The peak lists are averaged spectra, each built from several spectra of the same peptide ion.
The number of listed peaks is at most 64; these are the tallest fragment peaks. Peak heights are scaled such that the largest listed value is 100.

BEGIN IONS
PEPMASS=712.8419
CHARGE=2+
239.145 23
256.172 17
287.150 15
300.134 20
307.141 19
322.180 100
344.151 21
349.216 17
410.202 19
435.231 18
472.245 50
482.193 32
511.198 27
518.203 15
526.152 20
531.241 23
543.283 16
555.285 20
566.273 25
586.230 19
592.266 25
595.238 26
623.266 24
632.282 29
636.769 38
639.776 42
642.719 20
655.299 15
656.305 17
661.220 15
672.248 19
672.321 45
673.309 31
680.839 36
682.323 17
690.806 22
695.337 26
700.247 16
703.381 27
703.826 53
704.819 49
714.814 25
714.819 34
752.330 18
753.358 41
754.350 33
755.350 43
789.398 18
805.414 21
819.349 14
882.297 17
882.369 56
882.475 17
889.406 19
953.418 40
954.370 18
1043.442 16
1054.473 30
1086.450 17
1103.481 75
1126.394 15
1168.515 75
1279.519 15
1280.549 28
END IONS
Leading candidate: KQNTAETTNDFR
Probability: 0.99
Elemental formula: C58H93N19O23 | Calculated mass: 1423.6692 Da | Matched intensity: 44% | Stretches of unproven order: K1-Q2, T7-D10, F11-R12
Identified fragments:
y2	322.180
y6	753.358
y7	882.369
y8	953.418
y9	1054.473
y10	1168.515
b4	472.245
b5	543.283
b6	672.321
b10	1103.481
y11-NH3	1279.519
y11-H2O 2+	639.776
b2-H2O	239.145
b6-NH3	655.299
b7-H2O	755.350
b10-NH3	1086.450
precursor-H2O 2+	703.826
QNT internal	344.151
y6 isotope	754.350

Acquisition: In terms of species, the sample is from Zea mays. The spectra were recorded with CID fragmentation.